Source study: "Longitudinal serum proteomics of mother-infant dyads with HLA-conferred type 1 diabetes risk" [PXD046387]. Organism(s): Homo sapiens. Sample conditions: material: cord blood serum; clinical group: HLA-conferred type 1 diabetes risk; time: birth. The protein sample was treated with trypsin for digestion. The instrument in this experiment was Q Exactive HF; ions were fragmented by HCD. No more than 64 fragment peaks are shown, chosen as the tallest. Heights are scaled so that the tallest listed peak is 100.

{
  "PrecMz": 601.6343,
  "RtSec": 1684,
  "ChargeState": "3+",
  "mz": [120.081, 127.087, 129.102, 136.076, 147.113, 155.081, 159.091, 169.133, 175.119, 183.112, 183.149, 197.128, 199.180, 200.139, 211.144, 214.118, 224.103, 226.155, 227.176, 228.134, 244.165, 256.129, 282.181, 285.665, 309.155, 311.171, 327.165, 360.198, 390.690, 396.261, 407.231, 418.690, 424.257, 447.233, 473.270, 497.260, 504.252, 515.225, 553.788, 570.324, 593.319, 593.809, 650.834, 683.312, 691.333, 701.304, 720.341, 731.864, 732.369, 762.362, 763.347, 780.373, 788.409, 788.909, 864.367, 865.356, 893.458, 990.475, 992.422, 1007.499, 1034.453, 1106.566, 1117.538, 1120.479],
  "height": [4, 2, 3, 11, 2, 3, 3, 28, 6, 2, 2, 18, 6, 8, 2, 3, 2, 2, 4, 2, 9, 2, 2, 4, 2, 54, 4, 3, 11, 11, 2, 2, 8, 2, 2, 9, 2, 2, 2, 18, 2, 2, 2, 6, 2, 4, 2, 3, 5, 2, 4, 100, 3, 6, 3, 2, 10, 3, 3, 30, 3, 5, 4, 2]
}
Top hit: YDVHWYQQLPGTAPK, confident, 99%
Modified residues: none; Monoisotopic mass: 1801.8788 Da; Precursor mass error: +1.3 ppm; Share of listed intensity explained: 38%; Bond coverage: 9 of 14; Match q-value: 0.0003; From protein: Immunoglobulin lambda variable 1-40 (IGLV1-40, P01703); Location: 52-66; Protein's organism: Homo sapiens; Order not fixed by the main ion series: Y1-H4, G11-A13
Peak annotations:
ion	m/z
y1-H2O	129.102
immonium Y	136.076
y1	147.113
immonium W	159.091
y2-H2O	226.155
y5-H2O^2+	228.134
y2	244.165
internal PGT	256.129
y6^2+	285.665
internal PGTA	327.165
y5	473.270
b4	515.225
y6	570.324
b5	701.304
b13^2+	780.373
b6	864.367
b7	992.422
b8	1120.479